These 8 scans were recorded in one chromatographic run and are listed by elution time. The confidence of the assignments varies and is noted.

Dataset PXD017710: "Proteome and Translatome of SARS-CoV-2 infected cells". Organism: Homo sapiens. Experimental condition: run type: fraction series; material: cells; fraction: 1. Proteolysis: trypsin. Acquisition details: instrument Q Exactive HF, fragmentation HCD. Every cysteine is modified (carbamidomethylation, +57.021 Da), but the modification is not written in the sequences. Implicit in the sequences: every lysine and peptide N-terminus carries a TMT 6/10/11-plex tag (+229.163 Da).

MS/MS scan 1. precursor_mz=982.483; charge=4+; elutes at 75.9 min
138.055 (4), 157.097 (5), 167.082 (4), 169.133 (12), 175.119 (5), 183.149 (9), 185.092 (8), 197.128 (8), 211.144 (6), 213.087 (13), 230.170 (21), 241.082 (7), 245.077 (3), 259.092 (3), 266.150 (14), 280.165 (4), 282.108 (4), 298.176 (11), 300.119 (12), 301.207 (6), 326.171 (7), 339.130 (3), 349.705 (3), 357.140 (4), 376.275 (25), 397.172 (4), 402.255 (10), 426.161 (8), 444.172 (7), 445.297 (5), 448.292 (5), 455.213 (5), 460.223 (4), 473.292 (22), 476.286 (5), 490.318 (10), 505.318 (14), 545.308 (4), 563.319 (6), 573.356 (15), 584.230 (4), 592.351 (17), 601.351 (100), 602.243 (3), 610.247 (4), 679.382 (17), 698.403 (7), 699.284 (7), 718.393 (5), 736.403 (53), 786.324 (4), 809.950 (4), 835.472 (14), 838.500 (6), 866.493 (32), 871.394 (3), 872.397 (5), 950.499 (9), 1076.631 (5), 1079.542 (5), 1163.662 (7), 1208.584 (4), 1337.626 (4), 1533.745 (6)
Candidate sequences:
1. ATAQPPAPLSPDSGSPSPDSGSASPVEEEDVGSSEK via the M+2 peak 99%
Elemental formula: C159[13C]8H264N40[15N]2O66; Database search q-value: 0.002; Source protein: Tripartite motif-containing protein 16 (TRIM16, O95361); Order taken from the database: P6-A7, P8-L9, P11-S24, P25-V26
Ion assignments:
- internal VG, 157.097
- internal SP-H2O, 167.082
- internal PV-CO, 169.133
- internal PL-CO, 183.149
- internal SP, 185.092
- internal PV, 197.128
- internal PL, 211.144
- internal PD, 213.087
- whole tag, 230.170
- internal EE-H2O, 241.082
- internal ED, 245.077
- internal EE, 259.092
- internal PPA, 266.150
- internal PLS-H2O, 280.165
- internal SPD-H2O, 282.108
- internal PLS, 298.176
- internal SPD, 300.119
- b(1)+, 301.207
- internal PVE, 326.171
- internal PDSG, 357.140
- y(1)+, 376.275
- internal PSPD, 397.172
- b(2)+, 402.255
- internal PDSGS, 444.172
- a(3)+, 445.297
- internal PVEE, 455.213
- b(3)+, 473.292
- internal PPAPL, 476.286
- y(2)+, 505.318
- internal PPAPLS, 563.319
- a(4)+, 573.356
- y(3)+, 592.351
- b(4)+, 601.351
- y(4)+, 679.382
- b(5)+, 698.403
- internal PVEEED, 699.284
- y(5)-H2O+, 718.393
- y(5)+, 736.403
- y(6)+, 835.472
- a(7)+, 838.500
- b(7)+, 866.493
- y(7)+, 950.499
- b(9)+, 1076.631
- y(8)+, 1079.542
- b(10)+, 1163.662
- y(9)+, 1208.584
- y(10)+, 1337.626
- y(12)+, 1533.745

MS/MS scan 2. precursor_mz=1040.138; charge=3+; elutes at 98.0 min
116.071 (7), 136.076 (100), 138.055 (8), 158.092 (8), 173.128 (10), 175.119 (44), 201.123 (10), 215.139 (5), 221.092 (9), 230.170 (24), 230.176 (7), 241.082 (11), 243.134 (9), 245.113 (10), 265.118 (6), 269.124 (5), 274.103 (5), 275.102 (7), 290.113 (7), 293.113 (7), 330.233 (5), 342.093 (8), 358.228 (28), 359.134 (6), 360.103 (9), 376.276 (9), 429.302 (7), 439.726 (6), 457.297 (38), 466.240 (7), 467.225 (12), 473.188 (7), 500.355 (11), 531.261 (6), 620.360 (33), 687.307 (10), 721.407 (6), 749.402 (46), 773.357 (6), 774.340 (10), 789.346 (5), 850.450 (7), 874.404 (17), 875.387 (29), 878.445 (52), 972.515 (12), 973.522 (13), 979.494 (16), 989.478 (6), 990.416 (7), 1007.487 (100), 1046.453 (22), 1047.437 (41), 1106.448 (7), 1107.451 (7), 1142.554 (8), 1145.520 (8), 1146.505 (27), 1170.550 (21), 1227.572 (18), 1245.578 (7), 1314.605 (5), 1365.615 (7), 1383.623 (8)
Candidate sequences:
1. QVYEEEYGSSLEDDVVGDTSGYYQ[+0.9840]R 95%
Elemental formula: C132[13C]4H197N30[15N]O53; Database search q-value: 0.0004; Source protein: Annexin A5 (ANXA5, P08758); Order taken from the database: S10-D14, G21-Y22, Y23-Q24
Ion assignments:
- Imm-Y, 136.076
- y(1)-NH3+, 158.092
- internal SL-CO, 173.128
- y(1)+, 175.119
- internal SL, 201.123
- internal LE-CO, 215.139
- internal YG, 221.092
- whole tag, 230.170
- internal LE, 243.134
- internal YE-CO, 265.118
- internal GDT, 274.103
- internal YE-H2O, 275.102
- internal YE, 293.113
- a(1)+, 330.233
- internal EDD-H2O, 342.093
- b(1)+, 358.228
- internal EDD, 360.103
- a(2)+, 429.302
- b(2)+, 457.297
- y(3)+, 467.225
- internal LEDD, 473.188
- b(3)+, 620.360
- y(5)+, 687.307
- a(4)+, 721.407
- b(4)+, 749.402
- y(6)+, 774.340
- a(5)+, 850.450
- y(7)+, 875.387
- b(5)+, 878.445
- a(6)+, 979.494
- b(6)-H2O+, 989.478
- y(8)+, 990.416
- b(6)+, 1007.487
- y(9)+, 1047.437
- a(7)+, 1142.554
- y(10)+, 1146.505
- b(7)+, 1170.550
- b(8)+, 1227.572
- y(11)+, 1245.578
- b(9)+, 1314.605
- b(10)-H2O+, 1383.623

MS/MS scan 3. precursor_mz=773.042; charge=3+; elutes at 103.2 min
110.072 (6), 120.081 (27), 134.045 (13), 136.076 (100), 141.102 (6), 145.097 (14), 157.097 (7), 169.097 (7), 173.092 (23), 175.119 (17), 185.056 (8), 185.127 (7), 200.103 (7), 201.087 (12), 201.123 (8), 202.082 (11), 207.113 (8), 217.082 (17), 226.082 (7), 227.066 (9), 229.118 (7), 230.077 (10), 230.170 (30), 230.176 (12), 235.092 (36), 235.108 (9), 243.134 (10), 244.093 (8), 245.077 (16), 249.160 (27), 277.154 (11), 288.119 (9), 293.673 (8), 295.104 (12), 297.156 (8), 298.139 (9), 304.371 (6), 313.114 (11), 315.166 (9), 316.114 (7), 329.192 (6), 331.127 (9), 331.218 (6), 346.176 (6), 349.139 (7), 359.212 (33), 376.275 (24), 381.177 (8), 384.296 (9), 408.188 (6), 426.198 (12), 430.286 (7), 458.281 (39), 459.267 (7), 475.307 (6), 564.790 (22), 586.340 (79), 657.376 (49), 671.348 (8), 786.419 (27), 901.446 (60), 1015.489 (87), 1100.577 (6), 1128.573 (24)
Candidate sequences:
1. EVQAEDNIYIENSLYATD via the M+1 peak 98%
Elemental formula: C98[13C]4H155N22[15N]O38; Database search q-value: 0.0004; Source protein: Hepatitis A virus cellular receptor 1 (HAVCR1, Q96D42); Order taken from the database: Y9-A16
Ion assignments:
- y(1)+, 134.045
- Imm-Y, 136.076
- internal AT-CO, 145.097
- internal AT, 173.092
- internal QA, 200.103
- internal AE, 201.087
- internal SL, 201.123
- internal NS, 202.082
- internal YA-CO, 207.113
- y(2)-H2O+, 217.082
- internal EN-H2O, 226.082
- internal ED-H2O, 227.066
- internal DN, 230.077
- whole tag, 230.170
- y(2)+, 235.092
- internal YA, 235.108
- internal IE, 243.134
- internal EN, 244.093
- internal ED, 245.077
- internal IY-CO, 249.160
- internal IY, 277.154
- y(3)-H2O+, 288.119
- internal NSL-H2O, 297.156
- internal ENS-H2O, 313.114
- internal NSL, 315.166
- internal AED, 316.114
- internal ENS, 331.127
- a(1)+, 331.218
- b(1)+, 359.212
- a(2)+, 430.286
- b(2)+, 458.281
- b(3)+, 586.340
- b(4)+, 657.376
- b(5)+, 786.419
- b(6)+, 901.446
- b(7)+, 1015.489
- a(8)+, 1100.577
- b(8)+, 1128.573

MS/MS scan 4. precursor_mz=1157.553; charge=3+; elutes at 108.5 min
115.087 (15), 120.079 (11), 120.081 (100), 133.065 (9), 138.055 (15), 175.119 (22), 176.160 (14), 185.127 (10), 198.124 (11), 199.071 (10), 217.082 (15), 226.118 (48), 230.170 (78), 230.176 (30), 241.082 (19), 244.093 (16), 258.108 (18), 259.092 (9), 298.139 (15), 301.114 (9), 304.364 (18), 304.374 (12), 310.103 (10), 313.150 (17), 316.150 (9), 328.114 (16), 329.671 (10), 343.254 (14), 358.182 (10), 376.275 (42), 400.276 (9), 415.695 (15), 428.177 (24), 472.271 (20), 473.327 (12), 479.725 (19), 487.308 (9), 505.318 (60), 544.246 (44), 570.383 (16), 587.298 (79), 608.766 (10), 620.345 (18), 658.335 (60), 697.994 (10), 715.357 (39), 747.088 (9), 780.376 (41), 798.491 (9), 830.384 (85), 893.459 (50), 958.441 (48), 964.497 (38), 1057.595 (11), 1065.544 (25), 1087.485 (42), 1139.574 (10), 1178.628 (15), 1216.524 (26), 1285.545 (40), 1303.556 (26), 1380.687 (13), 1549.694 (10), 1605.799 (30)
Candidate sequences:
1. NQDAGDQEESFVSEVPQSDLTALCDEK via the M+1 peak 99%
Elemental formula: C139[13C]8H231N35[15N]2O57S; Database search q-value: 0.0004; Source protein: Protein FAM13A (FAM13A, O94988); Order taken from the database: N1-Q2, F11-V12, S13-V15, P16-Q17, S18-D19
Ion assignments:
- Imm-F, 120.081
- internal AL, 185.127
- internal PQ-CO, 198.124
- internal ES-H2O, 199.071
- internal ES, 217.082
- internal PQ, 226.118
- whole tag, 230.170
- internal EE-H2O, 241.082
- internal QD, 244.093
- internal QE, 258.108
- internal EE, 259.092
- internal VSE-H2O, 298.139
- internal GDQ, 301.114
- internal PQS, 313.150
- internal VSE, 316.150
- y(1)+, 376.275
- internal PQSD, 428.177
- b(2)+, 472.271
- y(2)-H2O+, 487.308
- y(2)+, 505.318
- b(3)+, 587.298
- y(3)+, 620.345
- b(4)+, 658.335
- b(5)+, 715.357
- y(4)+, 780.376
- b(6)+, 830.384
- y(5)+, 893.459
- b(7)+, 958.441
- y(6)+, 964.497
- y(7)+, 1065.544
- b(8)+, 1087.485
- y(8)+, 1178.628
- b(9)+, 1216.524
- b(10)-H2O+, 1285.545
- b(10)+, 1303.556
- y(10)+, 1380.687
- b(12)+, 1549.694
- y(12)+, 1605.799

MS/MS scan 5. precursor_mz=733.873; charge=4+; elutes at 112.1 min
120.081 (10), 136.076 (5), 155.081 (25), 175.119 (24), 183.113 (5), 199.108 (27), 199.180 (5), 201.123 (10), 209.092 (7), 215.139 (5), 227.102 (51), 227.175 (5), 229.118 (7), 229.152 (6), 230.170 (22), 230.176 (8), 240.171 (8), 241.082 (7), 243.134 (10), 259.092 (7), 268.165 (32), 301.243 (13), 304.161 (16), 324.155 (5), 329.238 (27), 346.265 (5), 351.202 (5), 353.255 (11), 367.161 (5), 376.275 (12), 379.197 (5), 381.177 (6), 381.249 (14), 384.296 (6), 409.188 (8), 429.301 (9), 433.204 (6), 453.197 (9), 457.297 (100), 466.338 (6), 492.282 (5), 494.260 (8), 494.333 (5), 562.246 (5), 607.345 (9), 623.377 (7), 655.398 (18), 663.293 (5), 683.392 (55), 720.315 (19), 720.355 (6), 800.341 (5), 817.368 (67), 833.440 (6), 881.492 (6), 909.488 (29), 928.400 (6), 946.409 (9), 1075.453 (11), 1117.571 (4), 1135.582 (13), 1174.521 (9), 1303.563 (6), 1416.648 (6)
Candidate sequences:
1. VQPEPEPEPGLLLEVEEPGTEEER via the M+1 peak 99%
Elemental formula: C125[13C]4H204N29[15N]O47; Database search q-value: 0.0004; Source protein: Proline-, glutamic acid- and leucine-rich protein 1 (PELP1, Q8IZL8); Order taken from the database: P3-E4, P5-E6, P7-E8, P9-L12
Ion assignments:
- internal PG, 155.081
- y(1)+, 175.119
- internal PE-CO, 199.108
- internal LL-CO, 199.180
- internal EV-CO, 201.123
- internal PE-H2O, 209.092
- internal LE-CO, 215.139
- internal PE, 227.102
- internal LL, 227.175
- internal EV, 229.118
- whole tag, 230.170
- internal EE-H2O, 241.082
- internal LE, 243.134
- internal EE, 259.092
- internal PGL, 268.165
- a(1)+, 301.243
- y(2)+, 304.161
- internal PEP, 324.155
- b(1)+, 329.238
- internal PEPG, 381.177
- internal PGLL, 381.249
- y(7)++, 409.188
- a(2)+, 429.301
- y(3)+, 433.204
- internal PEPE, 453.197
- b(2)+, 457.297
- internal PEPGL, 494.260
- internal PGLLL, 494.333
- y(4)+, 562.246
- internal PEPGLL, 607.345
- internal PGLLLE, 623.377
- a(4)+, 655.398
- y(5)+, 663.293
- b(4)+, 683.392
- y(6)+, 720.315
- y(7)-NH3+, 800.341
- y(7)+, 817.368
- a(6)+, 881.492
- b(6)+, 909.488
- y(8)-H2O+, 928.400
- y(8)+, 946.409
- y(9)+, 1075.453
- b(8)-H2O+, 1117.571
- b(8)+, 1135.582
- y(10)+, 1174.521
- y(11)+, 1303.563
- y(12)+, 1416.648

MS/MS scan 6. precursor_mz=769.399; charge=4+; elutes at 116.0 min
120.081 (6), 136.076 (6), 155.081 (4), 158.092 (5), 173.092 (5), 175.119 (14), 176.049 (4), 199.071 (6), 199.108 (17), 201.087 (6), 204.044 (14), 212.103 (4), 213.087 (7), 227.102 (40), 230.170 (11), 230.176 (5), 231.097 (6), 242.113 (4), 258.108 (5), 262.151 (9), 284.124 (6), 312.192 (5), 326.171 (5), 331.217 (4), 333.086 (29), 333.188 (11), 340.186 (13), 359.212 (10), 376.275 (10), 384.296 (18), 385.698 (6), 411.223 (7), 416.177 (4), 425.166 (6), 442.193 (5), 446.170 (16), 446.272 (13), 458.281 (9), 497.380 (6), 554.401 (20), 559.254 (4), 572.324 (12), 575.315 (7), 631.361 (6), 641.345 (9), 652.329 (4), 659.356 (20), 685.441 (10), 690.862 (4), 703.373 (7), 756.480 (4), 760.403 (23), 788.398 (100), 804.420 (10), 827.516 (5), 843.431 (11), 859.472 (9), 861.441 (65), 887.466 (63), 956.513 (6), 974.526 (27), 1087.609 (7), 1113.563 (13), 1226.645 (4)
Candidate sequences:
1. EVGGSEVPEIATGTAETEILGTQEIASR via the M+1 peak 99%
Elemental formula: C127[13C]4H218N33[15N]O50; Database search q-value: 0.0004; Source protein: EH domain-binding protein 1-like protein 1 (EHBP1L1, Q8N3D4); Order taken from the database: P8-E9, A11-E18
Ion assignments:
- internal AT-H2O, 155.081
- y(1)-NH3+, 158.092
- internal AT, 173.092
- y(1)+, 175.119
- internal PE-CO, 199.108
- internal AE, 201.087
- internal ET-H2O, 213.087
- internal PE, 227.102
- whole tag, 230.170
- internal ET, 231.097
- internal QE, 258.108
- y(2)+, 262.151
- internal EVP, 326.171
- a(1)+, 331.217
- y(3)+, 333.188
- internal PEI, 340.186
- b(1)+, 359.212
- internal PEIA, 411.223
- internal GTQE, 416.177
- y(4)+, 446.272
- b(2)+, 458.281
- b(4)+, 572.324
- y(5)+, 575.315
- a(5)+, 631.361
- b(5)-H2O+, 641.345
- b(5)+, 659.356
- y(6)+, 703.373
- a(6)+, 760.403
- b(6)+, 788.398
- y(7)+, 804.420
- y(8)-H2O+, 843.431
- a(7)+, 859.472
- y(8)+, 861.441
- b(7)+, 887.466
- y(9)-H2O+, 956.513
- y(9)+, 974.526
- y(10)+, 1087.609
- b(9)+, 1113.563
- b(10)+, 1226.645

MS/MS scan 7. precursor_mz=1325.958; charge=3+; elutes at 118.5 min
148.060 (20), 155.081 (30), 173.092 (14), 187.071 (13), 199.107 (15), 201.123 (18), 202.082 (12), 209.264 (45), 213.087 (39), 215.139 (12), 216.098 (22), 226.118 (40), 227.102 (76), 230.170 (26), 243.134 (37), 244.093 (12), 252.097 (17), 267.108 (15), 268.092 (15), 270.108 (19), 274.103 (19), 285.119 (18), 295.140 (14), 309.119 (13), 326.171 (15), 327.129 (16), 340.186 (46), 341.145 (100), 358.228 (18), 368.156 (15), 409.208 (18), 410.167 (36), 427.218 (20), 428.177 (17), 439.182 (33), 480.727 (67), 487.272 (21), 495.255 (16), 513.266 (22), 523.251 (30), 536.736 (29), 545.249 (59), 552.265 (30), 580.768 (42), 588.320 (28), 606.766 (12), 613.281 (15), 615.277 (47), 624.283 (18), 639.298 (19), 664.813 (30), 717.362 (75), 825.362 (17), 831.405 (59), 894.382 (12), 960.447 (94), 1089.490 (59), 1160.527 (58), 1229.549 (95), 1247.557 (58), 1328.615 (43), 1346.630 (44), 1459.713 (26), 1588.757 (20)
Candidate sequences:
1. QETENEEASVIETNSTVPGADSIPDPELSGESLTAE via the M+1 peak 65%
2. QETENEEASVIETNSTVPGADSIDPPELSGESLTAE via the M+1 peak 20%
The peaks leave doubt about the order of one residue pair.
Ion assignments (top candidate):
- y(1)+, 148.060
- internal PGA, 226.118
- whole tag, 230.170
- internal GAD, 244.093
- internal ADS, 274.103
- internal IPD, 326.171
- internal PEL, 340.186
- internal PGAD, 341.145
- b(1)+, 358.228
- internal PELS, 427.218
- internal PGADS, 428.177
- internal PDPE, 439.182
- b(2)+, 487.272
- internal PDPEL, 552.265
- b(3)+, 588.320
- internal PELSGE, 613.281
- internal PDPELS, 639.298
- b(4)+, 717.362
- b(5)+, 831.405
- b(6)+, 960.447
- b(7)+, 1089.490
- b(8)+, 1160.527
- b(9)-H2O+, 1229.549
- b(9)+, 1247.557
- b(10)-H2O+, 1328.615
- b(10)+, 1346.630
- b(11)+, 1459.713
- b(12)+, 1588.757

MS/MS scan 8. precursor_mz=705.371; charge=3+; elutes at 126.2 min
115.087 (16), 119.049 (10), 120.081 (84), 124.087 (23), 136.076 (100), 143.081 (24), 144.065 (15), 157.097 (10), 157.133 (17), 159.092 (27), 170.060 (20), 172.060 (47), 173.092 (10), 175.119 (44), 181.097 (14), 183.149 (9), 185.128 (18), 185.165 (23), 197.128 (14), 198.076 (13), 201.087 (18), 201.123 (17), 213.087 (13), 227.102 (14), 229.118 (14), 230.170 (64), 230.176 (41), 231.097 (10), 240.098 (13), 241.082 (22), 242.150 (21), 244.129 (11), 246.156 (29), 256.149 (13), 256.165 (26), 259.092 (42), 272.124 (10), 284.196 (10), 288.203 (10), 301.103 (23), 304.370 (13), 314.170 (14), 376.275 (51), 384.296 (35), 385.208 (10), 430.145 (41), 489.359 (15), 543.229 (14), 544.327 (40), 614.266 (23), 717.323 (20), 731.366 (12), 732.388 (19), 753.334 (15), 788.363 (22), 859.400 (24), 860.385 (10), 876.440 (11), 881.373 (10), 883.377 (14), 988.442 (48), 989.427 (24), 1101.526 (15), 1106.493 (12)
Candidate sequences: no reliable match